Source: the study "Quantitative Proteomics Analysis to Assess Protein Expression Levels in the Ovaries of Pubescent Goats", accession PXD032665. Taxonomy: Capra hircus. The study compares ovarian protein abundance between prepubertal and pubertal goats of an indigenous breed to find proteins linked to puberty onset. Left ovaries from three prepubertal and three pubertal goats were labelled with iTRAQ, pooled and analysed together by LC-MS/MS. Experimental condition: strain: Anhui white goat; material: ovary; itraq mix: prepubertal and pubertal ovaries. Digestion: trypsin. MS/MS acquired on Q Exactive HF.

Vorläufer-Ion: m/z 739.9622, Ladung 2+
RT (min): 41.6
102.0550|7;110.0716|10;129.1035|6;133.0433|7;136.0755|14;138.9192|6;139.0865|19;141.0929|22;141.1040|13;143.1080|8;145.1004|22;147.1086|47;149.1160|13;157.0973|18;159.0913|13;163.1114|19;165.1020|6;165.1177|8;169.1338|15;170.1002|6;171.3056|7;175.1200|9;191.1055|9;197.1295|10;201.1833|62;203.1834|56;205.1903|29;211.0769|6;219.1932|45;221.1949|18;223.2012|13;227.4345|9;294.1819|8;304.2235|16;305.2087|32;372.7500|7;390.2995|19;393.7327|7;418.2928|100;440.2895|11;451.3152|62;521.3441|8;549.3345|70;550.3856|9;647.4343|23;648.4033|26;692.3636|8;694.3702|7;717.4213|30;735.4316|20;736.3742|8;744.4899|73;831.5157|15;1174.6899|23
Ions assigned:
294.1819  int PPV
305.2087  tag ion
372.7500  y4++
390.2995  a1
418.2928  b1
451.3152  y1
521.3441  a2
549.3345  b2
550.3856  y2
647.4343  y3
648.4033  b3
717.4213  b4-H2O
735.4316  b4
744.4899  y4
831.5157  y5
Proposed peptide: (+304.21)-LMVSPPVK(+304.21) - almost certain
Modified residues: an iTRAQ 8-plex tag on the N-terminus and an iTRAQ 8-plex tag on K8; Elemental formula: C54[13C]14H119N15[15N]2O16S; Calculated monoisotopic mass: 1477.9152 Da; Precursor error: -3.6 ppm; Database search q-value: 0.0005; Precursor neutral mass: 1477.910 Da; Order taken from the database: none